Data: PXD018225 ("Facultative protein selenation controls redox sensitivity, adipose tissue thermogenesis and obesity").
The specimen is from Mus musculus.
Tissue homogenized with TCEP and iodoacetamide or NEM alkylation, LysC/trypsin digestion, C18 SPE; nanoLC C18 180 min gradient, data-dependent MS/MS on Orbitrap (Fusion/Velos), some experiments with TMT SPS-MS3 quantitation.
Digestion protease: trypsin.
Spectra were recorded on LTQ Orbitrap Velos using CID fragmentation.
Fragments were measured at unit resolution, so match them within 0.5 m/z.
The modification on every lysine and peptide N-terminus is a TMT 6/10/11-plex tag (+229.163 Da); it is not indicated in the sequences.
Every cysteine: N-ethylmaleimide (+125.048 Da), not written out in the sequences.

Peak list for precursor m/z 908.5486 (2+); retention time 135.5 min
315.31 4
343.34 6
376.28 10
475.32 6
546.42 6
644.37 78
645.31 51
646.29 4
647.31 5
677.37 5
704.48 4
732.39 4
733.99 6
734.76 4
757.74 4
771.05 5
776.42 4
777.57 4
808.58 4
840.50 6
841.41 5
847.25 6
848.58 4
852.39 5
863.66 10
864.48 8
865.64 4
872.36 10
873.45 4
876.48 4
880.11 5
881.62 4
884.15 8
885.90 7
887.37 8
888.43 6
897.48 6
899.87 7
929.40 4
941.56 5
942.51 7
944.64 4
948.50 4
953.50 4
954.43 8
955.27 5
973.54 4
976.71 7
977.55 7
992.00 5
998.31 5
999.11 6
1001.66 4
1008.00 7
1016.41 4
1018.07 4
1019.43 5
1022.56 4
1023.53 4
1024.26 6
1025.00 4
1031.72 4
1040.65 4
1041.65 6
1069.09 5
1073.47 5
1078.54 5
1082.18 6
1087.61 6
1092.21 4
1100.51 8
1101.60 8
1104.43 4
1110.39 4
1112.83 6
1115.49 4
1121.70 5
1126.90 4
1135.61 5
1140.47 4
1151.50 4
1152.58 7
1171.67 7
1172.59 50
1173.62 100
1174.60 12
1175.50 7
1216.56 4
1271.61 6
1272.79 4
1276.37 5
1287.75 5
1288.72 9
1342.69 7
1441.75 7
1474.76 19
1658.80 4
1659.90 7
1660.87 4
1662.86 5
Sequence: IWDPVLSVMAVK
P(correct): 99%
Formula: C80[13C]8H144N16[15N]2O20S
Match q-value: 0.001
Protein match: Stomatin-like protein 1 (Stoml1, Q8CI66)
Organism: Mus musculus
Stretches of unproven order: P4-V5
Peak identities: y1 +K 376.28, y2 +V 475.32, y3 +A 546.42, y4 +M 677.37, y5 +V 776.42, y6 +S 863.66, y7 +L 976.71, y9 +PV 1172.59, y10 +D 1287.75, b1 +I 343.34, b3 +WD 644.37, b5 +PV 840.50, b6 +L 953.50, b7 +S 1040.65, b7-H2O 1022.56, b8-H2O 1121.70, a1 315.31